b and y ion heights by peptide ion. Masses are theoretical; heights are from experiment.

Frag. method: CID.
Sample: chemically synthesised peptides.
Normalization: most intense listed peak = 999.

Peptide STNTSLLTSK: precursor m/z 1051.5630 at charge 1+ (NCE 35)
ion 303.130: 20 [b(3)]
ion 335.193: 214 [y(3)]
ion 404.178: 163 [b(4)]
ion 448.277: 999 [y(4)]
ion 491.210: 92 [b(5)]
ion 561.361: 479 [y(5)]
ion 604.294: 387 [b(6)]
ion 648.393: 601 [y(6)]
ion 717.378: 285 [b(7)]
ion 749.440: 479 [y(7)]
ion 818.425: 418 [b(8)]
ion 863.483: 418 [y(8)]
ion 905.457: 408 [b(9)]
ion 964.531: 51 [y(9)]

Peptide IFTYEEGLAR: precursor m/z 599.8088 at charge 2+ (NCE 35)
ion 246.156: 50 [y(2)]
ion 261.160: 190 [b(2)]
ion 359.240: 30 [y(3)]
ion 362.207: 90 [b(3)]
ion 416.262: 130 [y(4)]
ion 469.733: 90 [y(8)++]
ion 525.271: 20 [b(4)]
ion 543.267: 60 [y(9)++]
ion 545.304: 150 [y(5)]
ion 654.313: 40 [b(5)]
ion 674.347: 220 [y(6)]
ion 783.356: 60 [b(6)]
ion 837.410: 260 [y(7)]
ion 840.377: 20 [b(7)]
ion 938.458: 999 [y(8)]
ion 953.461: 50 [b(8)]
ion 1024.499: 30 [b(9)]
ion 1085.526: 50 [y(9)]

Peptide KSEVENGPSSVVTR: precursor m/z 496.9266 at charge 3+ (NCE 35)
ion 175.119: 38 [y(1)]
ion 216.134: 269 [b(2)]
ion 237.655: 19 [y(4)++]
ion 276.167: 115 [y(2)]
ion 281.171: 38 [y(5)++]
ion 344.169: 115 [b(6)++]
ion 345.177: 58 [b(3)]
ion 373.214: 384 [y(7)++]
ion 375.235: 999 [y(3)]
ion 401.725: 230 [y(8)++]
ion 421.206: 58 [b(8)++]
ion 444.245: 96 [b(4)]
ion 458.746: 135 [y(9)++]
ion 464.722: 135 [b(9)++]
ion 474.303: 211 [y(4)]
ion 508.238: 58 [b(10)++]
ion 523.267: 38 [y(10)++]
ion 557.772: 307 [b(11)++]
ion 561.336: 173 [y(5)]
ion 572.801: 500 [y(11)++]
ion 573.288: 192 [b(5)]
ion 607.307: 58 [b(12)++]
ion 637.323: 500 [y(12)++]
ion 648.367: 77 [y(6)]
ion 657.830: 38 [b(13)++]
ion 680.839: 38 [y(13)++]
ion 687.331: 115 [b(6)]
ion 744.352: 135 [b(7)]
ion 745.420: 115 [y(7)]
ion 928.437: 19 [b(9)]

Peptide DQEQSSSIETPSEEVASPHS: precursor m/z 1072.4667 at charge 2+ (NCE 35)
ion 340.162: 60 [y(3)]
ion 373.135: 20 [b(3)]
ion 427.194: 60 [y(4)]
ion 498.231: 70 [y(5)]
ion 501.194: 20 [b(4)]
ion 588.226: 40 [b(5)]
ion 597.299: 60 [y(6)]
ion 675.258: 20 [b(6)]
ion 691.825: 20 [y(13)++]
ion 726.342: 60 [y(7)]
ion 735.341: 30 [y(14)++]
ion 762.290: 40 [b(7)]
ion 778.857: 20 [y(15)++]
ion 822.373: 40 [y(16)++]
ion 855.384: 60 [y(8)]
ion 875.374: 80 [b(8)]
ion 886.403: 50 [y(17)++]
ion 942.416: 50 [y(9)]
ion 950.924: 90 [y(18)++]
ion 1004.417: 170 [b(9)]
ion 1014.953: 869 [y(19)++]
ion 1019.945: 340 [b(19)++]
ion 1039.469: 999 [y(10)]
ion 1105.464: 160 [b(10)]
ion 1140.517: 490 [y(11)]
ion 1269.559: 360 [y(12)]
ion 1289.549: 10 [b(12)]
ion 1382.643: 120 [y(13)]
ion 1418.592: 20 [b(13)]
ion 1469.675: 100 [y(14)]
ion 1547.634: 40 [b(14)]
ion 1556.708: 50 [y(15)]
ion 1643.740: 40 [y(16)]
ion 1646.703: 60 [b(15)]
ion 1717.740: 100 [b(16)]
ion 1804.772: 80 [b(17)]

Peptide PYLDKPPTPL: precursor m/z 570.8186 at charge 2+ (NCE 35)
ion 229.155: 260 [y(2)]
ion 261.123: 460 [b(2)]
ion 326.705: 10 [y(6)++]
ion 330.202: 20 [y(3)]
ion 357.695: 10 [b(6)++]
ion 374.207: 170 [b(3)]
ion 406.221: 30 [b(7)++]
ion 427.255: 10 [y(4)]
ion 440.761: 40 [y(8)++]
ion 456.745: 40 [b(8)++]
ion 489.234: 210 [b(4)]
ion 505.271: 80 [b(9)++]
ion 522.292: 70 [y(9)++]
ion 524.308: 230 [y(5)]
ion 617.329: 90 [b(5)]
ion 652.403: 170 [y(6)]
ion 714.382: 10 [b(6)]
ion 767.430: 470 [y(7)]
ion 811.435: 10 [b(7)]
ion 880.514: 999 [y(8)]
ion 912.483: 290 [b(8)]
ion 1043.577: 120 [y(9)]

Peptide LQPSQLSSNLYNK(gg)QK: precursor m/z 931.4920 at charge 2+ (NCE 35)
ion 426.235: 20 [b(4)]
ion 517.309: 20 [y(3)]
ion 631.352: 50 [y(4)]
ion 667.377: 20 [b(6)]
ion 754.409: 20 [b(7)]
ion 794.416: 50 [y(5)]
ion 810.921: 999 [y(13)++]
ion 858.439: 10 [b(14)++]
ion 874.950: 40 [y(14)++]
ion 907.500: 20 [y(6)]
ion 1021.543: 30 [y(7)]
ion 1068.568: 20 [b(10)]
ion 1108.575: 40 [y(8)]
ion 1195.607: 80 [y(9)]
ion 1231.632: 10 [b(11)]
ion 1308.691: 40 [y(10)]
ion 1620.834: 60 [y(13)]

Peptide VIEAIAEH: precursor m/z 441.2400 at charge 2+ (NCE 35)
ion 156.077: 40 [y(1)]
ion 213.160: 340 [b(2)]
ion 285.119: 20 [y(2)]
ion 335.164: 20 [y(6)++]
ion 342.202: 90 [b(3)]
ion 356.156: 140 [y(3)]
ion 391.706: 30 [y(7)++]
ion 413.239: 100 [b(4)]
ion 469.241: 100 [y(4)]
ion 526.324: 80 [b(5)]
ion 540.278: 190 [y(5)]
ion 597.361: 20 [b(6)]
ion 669.320: 999 [y(6)]
ion 726.403: 20 [b(7)]
ion 782.404: 20 [y(7)]

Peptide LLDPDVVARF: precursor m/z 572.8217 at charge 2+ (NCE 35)
ion 166.086: 30 [y(1)]
ion 227.175: 350 [b(2)]
ion 322.187: 60 [y(2)]
ion 342.202: 629 [b(3)]
ion 353.698: 10 [y(6)++]
ion 393.224: 150 [y(3)]
ion 402.224: 230 [y(7)++]
ion 439.255: 20 [b(4)]
ion 459.738: 410 [y(8)++]
ion 490.282: 230 [b(9)++]
ion 492.293: 250 [y(4)]
ion 516.280: 40 [y(9)++]
ion 554.282: 50 [b(5)]
ion 591.361: 50 [y(5)]
ion 653.350: 130 [b(6)]
ion 706.388: 30 [y(6)]
ion 752.419: 100 [b(7)]
ion 803.441: 999 [y(7)]
ion 823.456: 40 [b(8)]
ion 918.468: 899 [y(8)]
ion 979.557: 60 [b(9)]
ion 1031.552: 30 [y(9)]

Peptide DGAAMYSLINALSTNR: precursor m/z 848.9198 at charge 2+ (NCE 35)
ion 244.093: 30 [b(3)]
ion 289.162: 30 [y(2)]
ion 315.130: 40 [b(4)]
ion 390.210: 140 [y(3)]
ion 444.749: 20 [y(8)++]
ion 446.170: 50 [b(5)]
ion 477.242: 999 [y(4)]
ion 501.291: 10 [y(9)++]
ion 544.807: 20 [y(10)++]
ion 590.326: 300 [y(5)]
ion 609.234: 120 [b(6)]
ion 626.338: 50 [y(11)++]
ion 661.363: 200 [y(6)]
ion 691.858: 90 [y(12)++]
ion 696.266: 70 [b(7)]
ion 727.377: 40 [y(13)++]
ion 762.896: 40 [y(14)++]
ion 775.406: 619 [y(7)]
ion 791.406: 270 [y(15)++]
ion 809.350: 230 [b(8)]
ion 888.490: 440 [y(8)]
ion 922.434: 250 [b(9)]
ion 1001.574: 140 [y(9)]
ion 1036.477: 90 [b(10)]
ion 1088.606: 340 [y(10)]
ion 1107.514: 250 [b(11)]
ion 1220.598: 639 [b(12)]
ion 1251.669: 260 [y(11)]
ion 1307.630: 90 [b(13)]
ion 1382.710: 90 [y(12)]
ion 1408.678: 30 [b(14)]
ion 1453.747: 40 [y(13)]
ion 1522.721: 30 [b(15)]